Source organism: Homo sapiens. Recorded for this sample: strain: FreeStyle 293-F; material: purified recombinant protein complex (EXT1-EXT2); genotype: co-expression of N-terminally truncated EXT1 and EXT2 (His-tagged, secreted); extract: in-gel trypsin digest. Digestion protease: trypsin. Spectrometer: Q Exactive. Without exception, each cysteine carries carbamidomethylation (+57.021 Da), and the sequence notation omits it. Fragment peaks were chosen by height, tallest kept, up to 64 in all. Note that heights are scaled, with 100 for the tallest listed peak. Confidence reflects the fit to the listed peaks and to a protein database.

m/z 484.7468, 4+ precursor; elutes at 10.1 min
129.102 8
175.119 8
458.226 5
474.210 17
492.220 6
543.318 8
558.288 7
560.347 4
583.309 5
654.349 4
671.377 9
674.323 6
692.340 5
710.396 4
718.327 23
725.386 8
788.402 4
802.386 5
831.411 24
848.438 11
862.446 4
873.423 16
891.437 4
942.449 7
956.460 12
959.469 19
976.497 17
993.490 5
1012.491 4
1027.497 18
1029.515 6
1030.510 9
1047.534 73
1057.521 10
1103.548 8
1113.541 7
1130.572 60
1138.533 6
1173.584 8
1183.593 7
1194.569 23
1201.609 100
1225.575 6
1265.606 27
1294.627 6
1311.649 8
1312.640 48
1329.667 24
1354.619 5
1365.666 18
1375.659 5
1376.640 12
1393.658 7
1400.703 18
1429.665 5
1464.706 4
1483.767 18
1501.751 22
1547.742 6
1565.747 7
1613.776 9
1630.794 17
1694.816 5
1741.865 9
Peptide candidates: {"IKETAQAM[Oxidation]AQLSRW[Oxidation]DR": 0.75, "something unlisted": 0.25}
Observed mass: 1934.958 Da
Ions assigned: y10-CH4SO (1201.61), y8 (1047.53), y9-CH4SO (1130.57), y10 (1265.61), y11-CH4SO (1329.67), y6-NH3 (831.41), y5-NH3 (718.33), y9 (1194.57), y13-CH4SO (1501.75), y7-NH3 (959.47), y12-CH4SO (1400.70), y14-CH4SO (1630.79), y7 (976.50), y3-H2O (474.21), y11-NH3 (1376.64), y6 (848.44), b6 (671.38), y8-NH3 (1030.51), b7-NH3 (725.39), b5 (543.32), y1 (175.12), y13 (1565.75), y11 (1393.66), y3 (492.22), y8-H2O (1029.52), y13-H2O (1547.74), y11-H2O (1375.66), y12 (1464.71), b6-NH3 (654.35)